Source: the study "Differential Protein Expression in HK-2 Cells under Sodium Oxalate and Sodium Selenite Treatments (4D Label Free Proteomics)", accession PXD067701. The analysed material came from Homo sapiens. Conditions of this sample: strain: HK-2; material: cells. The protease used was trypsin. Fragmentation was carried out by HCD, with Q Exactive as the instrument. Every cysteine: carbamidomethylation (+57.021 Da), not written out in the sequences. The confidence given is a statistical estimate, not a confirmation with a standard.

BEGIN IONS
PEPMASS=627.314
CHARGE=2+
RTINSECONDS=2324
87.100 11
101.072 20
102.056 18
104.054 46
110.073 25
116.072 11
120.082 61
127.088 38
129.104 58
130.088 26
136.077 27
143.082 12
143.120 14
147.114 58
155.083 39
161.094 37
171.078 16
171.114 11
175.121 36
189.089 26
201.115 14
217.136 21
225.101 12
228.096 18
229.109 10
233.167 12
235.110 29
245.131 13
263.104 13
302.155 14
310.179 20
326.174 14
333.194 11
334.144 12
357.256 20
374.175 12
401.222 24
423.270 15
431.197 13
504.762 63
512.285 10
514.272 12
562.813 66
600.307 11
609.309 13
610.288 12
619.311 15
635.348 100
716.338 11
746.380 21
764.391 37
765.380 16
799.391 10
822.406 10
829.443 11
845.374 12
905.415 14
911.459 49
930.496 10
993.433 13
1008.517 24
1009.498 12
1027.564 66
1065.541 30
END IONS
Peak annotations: [(147.114, "y1"), (310.179, "y2"), (423.270, "y3"), (635.348, "y5"), (764.391, "y6"), (911.459, "y7"), (1008.517, "y8"), (504.762, "y8^2+"), (1065.541, "y9"), (189.089, "b2"), (716.338, "b7"), (129.104, "y1-H2O"), (130.088, "y1-NH3"), (746.380, "y6-H2O"), (171.078, "b2-H2O"), (161.094, "a2"), (127.088, "internal GP-CO"), (155.083, "internal GP"), (217.136, "internal PF-CO"), (245.131, "internal PF"), (302.155, "internal GPF"), (326.174, "internal PDL"), (374.175, "internal PFE"), (431.197, "internal GPFE"), (102.056, "immonium E"), (120.082, "immonium F"), (136.077, "immonium Y")]
Possible peptides:
1) TSGPFEPDLYK - confident, 99%
Mods: none
Chemical formula: C58H84N12O19
Monoisotopic mass: 1252.5976 Da
Matched intensity: 56%
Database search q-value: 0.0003
Protein match: Proliferation-associated protein 2G4 (PA2G4, Q9UQ80)
Precursor neutral mass: 1252.613 Da
Cleavage: one end was not made by the enzyme
Residues the ladder does not order: T1-S2